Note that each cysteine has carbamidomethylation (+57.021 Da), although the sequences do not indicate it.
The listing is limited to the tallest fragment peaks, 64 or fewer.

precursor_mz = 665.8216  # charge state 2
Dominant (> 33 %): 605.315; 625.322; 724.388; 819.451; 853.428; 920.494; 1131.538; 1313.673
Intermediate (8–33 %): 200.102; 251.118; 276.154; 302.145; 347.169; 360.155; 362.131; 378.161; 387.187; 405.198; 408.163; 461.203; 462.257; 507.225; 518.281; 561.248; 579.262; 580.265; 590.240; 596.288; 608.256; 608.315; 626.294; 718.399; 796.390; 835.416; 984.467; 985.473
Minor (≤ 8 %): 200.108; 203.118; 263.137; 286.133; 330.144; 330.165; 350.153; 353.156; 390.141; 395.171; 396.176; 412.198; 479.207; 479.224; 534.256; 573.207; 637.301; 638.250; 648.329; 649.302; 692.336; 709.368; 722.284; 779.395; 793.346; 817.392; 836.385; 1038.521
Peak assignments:
mz,ion
462.257,y4
625.322,y5 +Y
724.388,y6 +V
853.428,y7 +E
984.467,y8 +M
1131.538,y9 +F
200.102,b2 +AQ
347.169,b3 +F
835.416,y7-18
330.144,b3-17
507.225,FMEV internal
985.473,y8 M+1
Shortlist: {"AQFMEVYDTVK": 0.99}
Matched intensity: 39%
Backbone bonds with an ion: 6 of 10
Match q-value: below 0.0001
Precursor neutral mass: 1329.629 Da
Another precursor seems to contribute: QPWTTLSIEEK, 2+, precursor 666.35. Ions: y2 276.154, y3 405.198, b3 412.198, y4 518.281, y5 605.315, y6 718.399, y8 920.494

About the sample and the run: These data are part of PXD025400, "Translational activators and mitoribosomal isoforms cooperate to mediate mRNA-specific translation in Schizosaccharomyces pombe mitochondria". Material from Schizosaccharomyces pombe 927 was analysed. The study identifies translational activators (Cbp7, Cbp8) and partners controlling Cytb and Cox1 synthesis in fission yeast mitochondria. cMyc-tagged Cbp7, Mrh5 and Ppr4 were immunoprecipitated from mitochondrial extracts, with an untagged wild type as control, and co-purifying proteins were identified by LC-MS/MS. Experimental condition: material: mitochondria; extract: anti-cMyc immunoprecipitate. Enzyme used for proteolysis: trypsin. Data were collected on timsTOF Pro.